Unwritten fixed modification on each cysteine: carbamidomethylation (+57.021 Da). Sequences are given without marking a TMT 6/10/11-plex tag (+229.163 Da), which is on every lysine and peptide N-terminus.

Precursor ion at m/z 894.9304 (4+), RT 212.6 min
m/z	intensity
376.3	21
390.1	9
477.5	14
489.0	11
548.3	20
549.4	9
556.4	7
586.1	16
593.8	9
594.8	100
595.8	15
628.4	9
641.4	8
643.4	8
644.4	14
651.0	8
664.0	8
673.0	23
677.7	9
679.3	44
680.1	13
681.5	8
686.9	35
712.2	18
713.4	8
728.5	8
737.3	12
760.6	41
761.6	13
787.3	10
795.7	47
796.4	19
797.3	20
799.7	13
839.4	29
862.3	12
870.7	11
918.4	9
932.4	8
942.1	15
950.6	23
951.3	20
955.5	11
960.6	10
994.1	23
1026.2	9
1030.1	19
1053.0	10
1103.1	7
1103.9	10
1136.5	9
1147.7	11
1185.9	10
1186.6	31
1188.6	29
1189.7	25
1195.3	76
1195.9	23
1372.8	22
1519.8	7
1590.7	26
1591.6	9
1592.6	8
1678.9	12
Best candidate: WNS(+79.97)NDFIDAFASPTEVEGVPDPTVMATK (0.99)
Elemental formula: C151[13C]8H241N34[15N]2O53PS | Theoretical neutral mass: 3575.6937 Da | Mass error: -0.3 ppm | Explained intensity: 59% | Cleavages seen: 13 of 27 | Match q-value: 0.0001 | Species: Mus musculus
Explained peaks:
376.3	21	y1
390.1	9	?
477.5	14	y2
489.0	11	y7++
548.3	20	y3
549.4	9	y3 isotope
556.4	7	?
586.1	16	?
593.8	9	?
594.8	100	y9++
595.8	15	?
628.4	9	?
641.4	8	?
643.4	8	?
644.4	14	y10++
651.0	8	?
664.0	8	y11-H2O++
673.0	23	y11++
677.7	9	?
679.3	44	y4
680.1	13	?
681.5	8	?
686.9	35	b9++
712.2	18	?
713.4	8	?
728.5	8	y12-H2O++
737.3	12	?
760.6	41	?
761.6	13	?
787.3	10	?
795.7	47	b11++
796.4	19	?
797.3	20	?
799.7	13	?
839.4	29	?
862.3	12	?
870.7	11	precursor-H3PO4++++
918.4	9	?
932.4	8	?
942.1	15	?
950.6	23	y16++
951.3	20	?
955.5	11	?
960.6	10	?
994.1	23	y17++ or b15-H2O++
1026.2	9	?
1030.1	19	?
1053.0	10	?
1103.1	7	y19++
1103.9	10	?
1136.5	9	b18-H2O++
1147.7	11	?
1185.9	10	?
1186.6	31	b7
1188.6	29	y9
1189.7	25	y9 isotope
1195.3	76	b19++
1195.9	23	y21++
1372.8	22	b9
1519.8	7	b10
1590.7	26	b11
1591.6	9	b11 isotope
1592.6	8	?
1678.9	12	?

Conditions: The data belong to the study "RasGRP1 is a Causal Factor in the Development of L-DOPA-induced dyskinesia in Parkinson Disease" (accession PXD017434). Sample: Mus musculus. Sample details: material: striatum; treatment: L-DOPA; extract: phosphopeptide enrichment (Fe-NTA). The sample was digested using trypsin. Instrument and fragmentation method: Orbitrap Fusion, CID. MS2 resolution: low (0.5 m/z tolerance).